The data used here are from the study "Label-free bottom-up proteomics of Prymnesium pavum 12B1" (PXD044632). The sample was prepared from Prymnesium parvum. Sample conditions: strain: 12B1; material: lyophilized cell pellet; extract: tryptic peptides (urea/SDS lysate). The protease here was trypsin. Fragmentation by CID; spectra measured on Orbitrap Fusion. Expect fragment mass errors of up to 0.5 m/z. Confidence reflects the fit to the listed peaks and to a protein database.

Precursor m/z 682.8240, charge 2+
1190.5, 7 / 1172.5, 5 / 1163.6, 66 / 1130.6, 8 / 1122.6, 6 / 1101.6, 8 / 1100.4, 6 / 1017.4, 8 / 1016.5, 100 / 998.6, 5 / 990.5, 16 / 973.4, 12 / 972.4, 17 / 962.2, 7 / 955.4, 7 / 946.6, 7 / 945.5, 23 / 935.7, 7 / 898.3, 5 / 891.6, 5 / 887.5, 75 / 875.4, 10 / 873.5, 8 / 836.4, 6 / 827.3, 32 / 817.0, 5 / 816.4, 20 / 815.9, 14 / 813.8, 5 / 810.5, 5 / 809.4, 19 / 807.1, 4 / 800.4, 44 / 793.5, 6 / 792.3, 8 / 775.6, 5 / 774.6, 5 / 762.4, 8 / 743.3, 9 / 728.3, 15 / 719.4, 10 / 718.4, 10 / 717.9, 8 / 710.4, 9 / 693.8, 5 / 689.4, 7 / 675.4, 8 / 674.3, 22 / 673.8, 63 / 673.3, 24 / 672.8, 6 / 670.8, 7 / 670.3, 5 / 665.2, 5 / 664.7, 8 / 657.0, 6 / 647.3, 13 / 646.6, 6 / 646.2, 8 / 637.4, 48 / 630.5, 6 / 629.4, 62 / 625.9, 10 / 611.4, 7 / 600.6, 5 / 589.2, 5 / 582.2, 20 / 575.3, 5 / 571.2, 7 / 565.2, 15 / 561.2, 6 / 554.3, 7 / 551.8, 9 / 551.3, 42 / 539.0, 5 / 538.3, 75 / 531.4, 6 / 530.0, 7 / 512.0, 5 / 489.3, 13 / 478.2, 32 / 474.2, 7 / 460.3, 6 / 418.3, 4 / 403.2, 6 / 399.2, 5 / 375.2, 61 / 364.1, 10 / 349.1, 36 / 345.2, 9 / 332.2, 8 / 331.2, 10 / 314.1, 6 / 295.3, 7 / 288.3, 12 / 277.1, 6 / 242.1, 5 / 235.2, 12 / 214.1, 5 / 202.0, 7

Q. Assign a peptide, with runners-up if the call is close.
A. NSFESYVYSLR 99%

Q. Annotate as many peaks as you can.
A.
m/z 288.3: y2
m/z 375.2: y3
m/z 538.3: y4
m/z 637.4: y5
m/z 800.4: y6
m/z 887.5: y7
m/z 1016.5: y8
m/z 1163.6: y9
m/z 582.2: y9^2
m/z 625.9: y10^2
m/z 349.1: b3
m/z 478.2: b4
m/z 565.2: b5
m/z 728.3: b6
m/z 827.3: b7
m/z 990.5: b8
m/z 1190.5: b10
m/z 998.6: y8-H2O
m/z 331.2: b3-H2O
m/z 460.3: b4-H2O
m/z 710.4: b6-H2O
m/z 809.4: b7-H2O
m/z 972.4: b8-H2O
m/z 1172.5: b10-H2O
m/z 673.8: precursor-H2O^2
m/z 810.5: b7-H2O M+1
m/z 973.4: b8-H2O M+1
m/z 1017.4: y8 M+1

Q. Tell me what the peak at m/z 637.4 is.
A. Assignment for m/z 637.4: y5, i.e. the last 5 residues (VYSLR), charge 1+.

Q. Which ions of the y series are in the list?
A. y2, y3, y4, y5, y6, y7, y8, y9 and y10.

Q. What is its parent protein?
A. Uncharacterized protein (AB1Y20_001834, A0AB34K8Y4), residues 618 to 628.